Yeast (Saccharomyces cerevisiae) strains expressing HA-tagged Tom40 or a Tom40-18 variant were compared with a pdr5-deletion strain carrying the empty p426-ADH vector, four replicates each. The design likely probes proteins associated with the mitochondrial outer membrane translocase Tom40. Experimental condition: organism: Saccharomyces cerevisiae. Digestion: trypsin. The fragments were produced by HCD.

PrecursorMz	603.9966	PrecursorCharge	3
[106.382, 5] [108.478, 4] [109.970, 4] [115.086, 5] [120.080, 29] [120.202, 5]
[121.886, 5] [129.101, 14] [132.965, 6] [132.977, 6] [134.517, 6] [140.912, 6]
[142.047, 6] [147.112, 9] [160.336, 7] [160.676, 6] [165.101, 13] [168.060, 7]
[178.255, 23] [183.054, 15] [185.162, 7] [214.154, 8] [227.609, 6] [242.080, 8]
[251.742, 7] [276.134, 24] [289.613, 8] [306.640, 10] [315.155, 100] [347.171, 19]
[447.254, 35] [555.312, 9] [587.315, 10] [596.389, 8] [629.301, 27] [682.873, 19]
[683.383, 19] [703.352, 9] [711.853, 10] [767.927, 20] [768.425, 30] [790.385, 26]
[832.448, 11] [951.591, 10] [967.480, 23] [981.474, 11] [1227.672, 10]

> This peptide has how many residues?
Residue count: 15.

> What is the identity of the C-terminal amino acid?
Lysine, i.e. K.

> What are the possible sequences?
FQAVHEFQNLHALKK, secure, 99%

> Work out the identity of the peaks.
120.080 F immonium, 129.101 y1-H2O, 147.112 y1, 276.134 b2, 347.171 b3, 596.389 y5, 682.873 y11^2, 711.853 b12^2, 767.927 y13^2, 768.425 y13^2 M+1, 832.448 b14^2, 951.591 y8, 1227.672 y10